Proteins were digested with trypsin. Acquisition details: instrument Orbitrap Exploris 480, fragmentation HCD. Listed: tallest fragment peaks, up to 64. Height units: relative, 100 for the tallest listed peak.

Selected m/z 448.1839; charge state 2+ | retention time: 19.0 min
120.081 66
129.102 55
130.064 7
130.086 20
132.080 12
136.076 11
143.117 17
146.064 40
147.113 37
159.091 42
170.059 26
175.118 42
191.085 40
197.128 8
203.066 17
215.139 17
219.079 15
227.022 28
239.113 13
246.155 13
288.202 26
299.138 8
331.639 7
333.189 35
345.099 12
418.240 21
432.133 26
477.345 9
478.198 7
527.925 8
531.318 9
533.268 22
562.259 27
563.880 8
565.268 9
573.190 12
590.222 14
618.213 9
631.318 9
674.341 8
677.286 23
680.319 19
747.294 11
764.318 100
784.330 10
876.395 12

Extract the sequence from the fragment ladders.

In neutral form, the 2+ precursor at m/z 448.1839 has a mass of 894.353 Da.

Start at 19.018 (water plus a proton) and follow the y series from the C-terminus:
y1 147.113: +128.095 = K
y2 333.189: +186.076 = W
y4 562.259: +229.070 = possibly D + N (order not shown)
y5 677.286: +115.027 = D
y6 764.318: +87.032 = S
Intact peptide (MH+) less the final y ion: 131.04 = M

Result: MSD<gap 229.070>WK, incomplete where a mass is shown.

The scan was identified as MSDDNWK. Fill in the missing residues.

229.070 Da is DN, whose residues add up to 229.070.
The whole peptide comes to 894.354 Da, against 894.353 measured.

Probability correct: 99%
Annotation: 764.32 y6+, 129.10 y1-H2O+, 159.09 imm. W, 191.09 a2+, 147.11 y1+, 333.19 y2+, 562.26 y4+, 432.13 int SDDN, 677.29 y5+, 130.09 y1-NH3+, 219.08 b2+, 747.29 y6-NH3+